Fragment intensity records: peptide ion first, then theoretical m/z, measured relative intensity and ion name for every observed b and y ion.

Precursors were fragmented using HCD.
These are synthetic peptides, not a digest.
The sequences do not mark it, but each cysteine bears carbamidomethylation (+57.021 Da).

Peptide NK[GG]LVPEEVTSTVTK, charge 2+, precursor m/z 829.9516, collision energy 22
248.160 [2%] y2
357.188 [17%] b2
470.272 [20%] b3
535.309 [1%] y5
569.341 [58%] b4
636.356 [1%] y6
772.930 [8%] y13^2
864.467 [1%] y8
924.479 [1%] b7
1023.547 [1%] b8
1090.563 [100%] y10
1189.631 [21%] y11
1302.715 [25%] y12
1411.743 [1%] b12

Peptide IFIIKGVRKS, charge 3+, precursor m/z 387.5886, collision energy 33
106.050 [3%] y1
234.145 [2%] y2
261.160 [55%] b2
273.672 [2%] y5^2
337.719 [41%] y6^2
374.244 [3%] b3
390.246 [4%] y3
394.261 [38%] y7^2
450.803 [22%] y8^2
489.314 [5%] y4
524.337 [42%] y9^2
546.336 [100%] y5
674.431 [97%] y6
787.515 [58%] y7
900.599 [2%] y8

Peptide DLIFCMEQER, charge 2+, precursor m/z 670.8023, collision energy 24
175.119 [4%] y1
229.118 [48%] b2
304.162 [3%] y2
342.202 [39%] b3
426.671 [6%] y6^2
432.220 [7%] y3
489.271 [6%] b4
500.205 [23%] y7^2
556.747 [26%] y8^2
561.263 [11%] y4
649.301 [1%] b5
692.303 [21%] y5
780.342 [1%] b6
852.334 [52%] y6
999.402 [100%] y7
1112.486 [14%] y8

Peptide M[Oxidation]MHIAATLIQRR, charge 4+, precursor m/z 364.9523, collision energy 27
175.119 [10%] y1
208.575 [3%] b3^2
265.117 [1%] b4^2
286.685 [8%] y4^2
300.635 [1%] b5^2
343.227 [17%] y5^2
393.575 [21%] y10^3
393.751 [41%] y6^2
416.142 [27%] b3
429.269 [96%] y7^2
459.279 [3%] y3
464.788 [100%] y8^2
521.330 [50%] y9^2
529.226 [6%] b4
572.363 [1%] y4
589.859 [8%] y10^2
600.263 [3%] b5

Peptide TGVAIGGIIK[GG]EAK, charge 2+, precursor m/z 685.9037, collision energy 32
147.113 [2%] y1
159.076 [11%] b2
218.150 [4%] y2
258.145 [48%] b3
329.182 [48%] b4
347.193 [4%] y3
442.266 [6%] b5
465.274 [1%] y8^2
521.816 [3%] y9^2
556.309 [4%] b7
557.335 [2%] y10^2
589.330 [17%] y4
669.393 [2%] b8
702.414 [15%] y5
815.499 [5%] y6
872.520 [20%] y7
929.541 [100%] y8
1024.615 [1%] b10
1042.625 [33%] y9
1113.663 [26%] y10
1212.731 [1%] y11

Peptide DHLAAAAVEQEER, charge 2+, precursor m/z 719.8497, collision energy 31
175.119 [14%] y1
253.093 [100%] b2
304.162 [6%] y2
366.177 [53%] b3
437.214 [19%] b4
508.251 [15%] b5
561.263 [6%] y4
579.289 [10%] b6
650.326 [6%] b7
662.336 [6%] y12^2
690.305 [7%] y5
749.394 [3%] b8
789.374 [12%] y6
860.411 [18%] y7
931.448 [25%] y8
1002.485 [34%] y9
1073.522 [63%] y10
1186.606 [33%] y11

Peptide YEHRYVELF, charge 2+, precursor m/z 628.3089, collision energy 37
166.086 [59%] y1
279.170 [18%] y2
293.113 [11%] b2
293.640 [10%] b4^2
375.172 [29%] b5^2
424.706 [27%] b6^2
430.172 [8%] b3
482.256 [1%] y7^2
489.227 [39%] b7^2
545.769 [2%] b8^2
586.273 [42%] b4
749.337 [27%] b5
826.446 [14%] y6
848.405 [25%] b6
963.505 [26%] y7
977.448 [100%] b7
1090.532 [6%] b8
1092.547 [7%] y8